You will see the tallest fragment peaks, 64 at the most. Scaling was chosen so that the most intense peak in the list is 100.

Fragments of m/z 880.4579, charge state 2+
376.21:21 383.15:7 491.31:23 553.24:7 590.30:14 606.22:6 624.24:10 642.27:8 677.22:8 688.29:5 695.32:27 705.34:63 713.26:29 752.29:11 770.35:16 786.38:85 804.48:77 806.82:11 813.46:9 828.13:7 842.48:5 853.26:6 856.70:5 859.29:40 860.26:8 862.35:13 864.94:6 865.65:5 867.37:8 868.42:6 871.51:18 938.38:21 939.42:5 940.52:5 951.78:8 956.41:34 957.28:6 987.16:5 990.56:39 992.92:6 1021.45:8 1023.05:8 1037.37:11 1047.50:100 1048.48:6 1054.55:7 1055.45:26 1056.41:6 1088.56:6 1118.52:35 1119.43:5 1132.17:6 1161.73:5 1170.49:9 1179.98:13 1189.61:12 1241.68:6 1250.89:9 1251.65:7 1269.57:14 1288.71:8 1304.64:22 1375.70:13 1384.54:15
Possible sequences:
1. TSPVADAAGWVDVDK[TMT6plex] (0.99)
Molecular formula: C75[13C]4H123N18[15N]O26; Calculated mass: 1758.8991 Da; Matched intensity: 75%; Cleavages seen: 11 of 14; From protein: Sulfide:quinone oxidoreductase, mitochondrial (SQOR, Q9Y6N5); Taxon: Homo sapiens; Measured neutral mass: 1758.901 Da; Residues whose order the peaks leave open: T1-V4
Explained peaks:
1047.50 → y7
786.38 → y13^2 or y5-18
804.48 → y5
705.34 → y4
990.56 → y6
1118.52 → y8
956.41 → b10
713.26 → b8
695.32 → b8-18
1055.45 → b11
491.31 → y2
1304.64 → y10
376.21 → y1
938.38 → b10-18
871.51 → prec-18^2
770.35 → b9
1384.54 → b14
1269.57 → b13
590.30 → y3
1375.70 → y11
1189.61 → y9
1037.37 → b11-18
752.29 → b9-18
624.24 → b7-18
1170.49 → b12
642.27 → b7
553.24 → b6-18
1048.48 → y7 M+1
957.28 → b10 M+1
1056.41 → b11 M+1
1241.68 → a13
1119.43 → y8 M+1

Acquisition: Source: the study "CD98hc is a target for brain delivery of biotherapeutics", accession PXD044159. The biological material was derived from Homo sapiens. Proteins were proteolysed with trypsin. For these measurements the instrument was Orbitrap Fusion and fragmentation was done by CID. Fragment m/z values are accurate only to about 0.5.